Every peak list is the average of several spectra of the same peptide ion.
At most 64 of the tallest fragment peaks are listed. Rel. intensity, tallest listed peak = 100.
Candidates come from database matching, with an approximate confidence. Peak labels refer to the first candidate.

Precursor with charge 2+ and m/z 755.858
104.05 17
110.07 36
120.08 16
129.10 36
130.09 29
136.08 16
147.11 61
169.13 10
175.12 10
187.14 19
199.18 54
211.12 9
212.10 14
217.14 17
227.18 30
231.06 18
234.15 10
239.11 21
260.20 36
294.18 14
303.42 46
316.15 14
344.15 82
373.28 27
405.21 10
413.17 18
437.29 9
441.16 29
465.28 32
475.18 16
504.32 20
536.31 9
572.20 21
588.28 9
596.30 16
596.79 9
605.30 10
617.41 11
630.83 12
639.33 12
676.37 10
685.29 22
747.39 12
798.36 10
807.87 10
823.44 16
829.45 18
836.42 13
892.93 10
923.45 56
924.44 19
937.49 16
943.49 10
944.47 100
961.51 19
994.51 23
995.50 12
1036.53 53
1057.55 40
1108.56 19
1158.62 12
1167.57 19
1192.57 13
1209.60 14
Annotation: immonium M = 104.05, immonium F = 120.08, y(1)-H2O = 129.10, y(1)-NH3 = 130.09, y(1) = 147.11, b(2) = 231.06, y(2) = 294.18, a(3) = 316.15, b(3) = 344.15, y(3)-H2O = 405.21, b(4) = 475.18, y(4) = 536.31, y(7) = 836.42, y(8) = 923.45, y(8) 13C = 924.44, y(9) = 1036.53, y(10) = 1167.57
Best match: DDLMLSNDALEFK
Estimated confidence: 99%
Modified residues: none; Matched intensity: 34%; Backbone bonds with an ion: 8 of 12

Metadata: Organism(s): Escherichia coli. Precursor fragmentation: HCD.